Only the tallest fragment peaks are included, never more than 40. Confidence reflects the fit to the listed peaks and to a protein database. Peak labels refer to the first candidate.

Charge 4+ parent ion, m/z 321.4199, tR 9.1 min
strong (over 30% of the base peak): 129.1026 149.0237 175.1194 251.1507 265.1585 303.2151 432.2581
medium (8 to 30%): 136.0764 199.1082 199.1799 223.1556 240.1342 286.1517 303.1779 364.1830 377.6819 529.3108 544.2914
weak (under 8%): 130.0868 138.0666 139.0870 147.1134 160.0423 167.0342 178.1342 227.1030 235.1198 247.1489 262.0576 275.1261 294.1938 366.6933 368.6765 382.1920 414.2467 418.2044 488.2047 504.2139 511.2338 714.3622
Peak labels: 175.1194 y1, 303.2151 y2, 432.2581 y3, 529.3108 y4, 265.1585 y4^2, 251.1507 b2, 382.1920 b3, 511.2338 b4, 377.6819 b6^2, 414.2467 y3-H2O, 364.1830 b3-H2O, 368.6765 b6-H2O^2, 223.1556 a2, 199.1082 int. PE-CO, 227.1030 int. PE, 504.2139 int. MEKD
Candidate: HLMEKDPEKR - firm
Elemental formula: C54H91N17O17S
Monoisotopic mass: 1281.6500 Da
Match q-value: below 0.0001
Protein's organism: Homo sapiens
Precursor neutral mass: 1281.650 Da
Order not fixed by the main ion series: H1-L2, K5-D6

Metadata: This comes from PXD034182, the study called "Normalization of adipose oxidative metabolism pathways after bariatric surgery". Source organism: Homo sapiens. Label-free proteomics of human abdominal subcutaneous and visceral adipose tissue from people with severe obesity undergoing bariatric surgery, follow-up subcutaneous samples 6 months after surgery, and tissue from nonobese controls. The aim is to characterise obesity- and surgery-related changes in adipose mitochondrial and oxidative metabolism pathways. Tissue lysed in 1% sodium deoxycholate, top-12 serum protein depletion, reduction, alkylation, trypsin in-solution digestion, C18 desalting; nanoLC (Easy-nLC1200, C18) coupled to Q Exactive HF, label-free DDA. Experimental condition: material: subcutaneous abdominal adipose tissue; clinical group: morbid obesity; time: baseline (at surgery). Digest: trypsin. Mass spectrometer: Q Exactive HF. Fragmentation method: HCD.